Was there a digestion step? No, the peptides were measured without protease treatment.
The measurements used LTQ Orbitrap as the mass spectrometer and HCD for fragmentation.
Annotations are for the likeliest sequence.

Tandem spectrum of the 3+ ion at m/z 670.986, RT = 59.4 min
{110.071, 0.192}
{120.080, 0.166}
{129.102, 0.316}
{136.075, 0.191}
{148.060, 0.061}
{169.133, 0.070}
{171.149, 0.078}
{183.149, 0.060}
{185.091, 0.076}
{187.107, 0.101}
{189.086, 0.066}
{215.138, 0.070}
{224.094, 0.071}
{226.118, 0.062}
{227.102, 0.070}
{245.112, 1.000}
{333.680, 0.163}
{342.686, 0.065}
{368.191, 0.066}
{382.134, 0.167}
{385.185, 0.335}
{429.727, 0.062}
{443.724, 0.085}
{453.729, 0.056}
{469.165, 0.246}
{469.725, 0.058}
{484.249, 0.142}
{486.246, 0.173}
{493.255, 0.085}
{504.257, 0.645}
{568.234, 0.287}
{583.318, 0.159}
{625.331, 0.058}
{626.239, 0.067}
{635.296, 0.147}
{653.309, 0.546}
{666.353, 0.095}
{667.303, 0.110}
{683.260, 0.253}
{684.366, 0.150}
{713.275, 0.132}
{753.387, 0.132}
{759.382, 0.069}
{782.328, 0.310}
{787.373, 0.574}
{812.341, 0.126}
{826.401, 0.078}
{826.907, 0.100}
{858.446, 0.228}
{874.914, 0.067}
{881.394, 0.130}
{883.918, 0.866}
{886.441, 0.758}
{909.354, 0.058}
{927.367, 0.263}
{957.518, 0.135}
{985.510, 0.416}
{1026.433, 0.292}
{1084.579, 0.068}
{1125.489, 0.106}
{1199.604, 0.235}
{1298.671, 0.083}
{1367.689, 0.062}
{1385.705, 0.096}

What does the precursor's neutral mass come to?
Multiplying (m/z − 1.00728) by 3 gives a neutral mass of 2009.936 Da.

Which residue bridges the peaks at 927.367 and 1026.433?
The gap comes to 99.066. The residue that fits is valine (V), residue mass 99.068.

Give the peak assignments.
immonium H 110.071 | y1 148.060 | int(VS) 187.107 | y2-H2O 227.102 | y2 245.112 | b6-H2O++ 333.680 | b6++ 342.686 | int(HED) 382.134 | b7-H2O++ 385.185 | b8++ 443.724 | int(SHED) 469.165 | b4 484.249 | b9++ 493.255 | b5 583.318 | y5 626.239 | b6-H2O 666.353 | b6 684.366 | y6 713.275 | a7 759.382 | b7 787.373 | y7 812.341 | b15++ 826.401 | b15++ iso1 826.907 | a8 858.446 | b16-H2O++ 874.914 | b16++ 883.918 | b8 886.441 | y8-H2O 909.354 | y8 927.367 | a9 957.518 | b9 985.510 | y9 1026.433 | b10 1084.579 | b11 1199.604 | b12 1298.671 | b13-H2O 1367.689 | b13 1385.705

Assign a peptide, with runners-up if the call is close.
RTPEVTCVVVDVSHEDPE 99%

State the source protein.
Immunoglobulin gamma-1 heavy chain (P0DOX5), residues 257 to 274 (other genes whose proteins hold it: 3).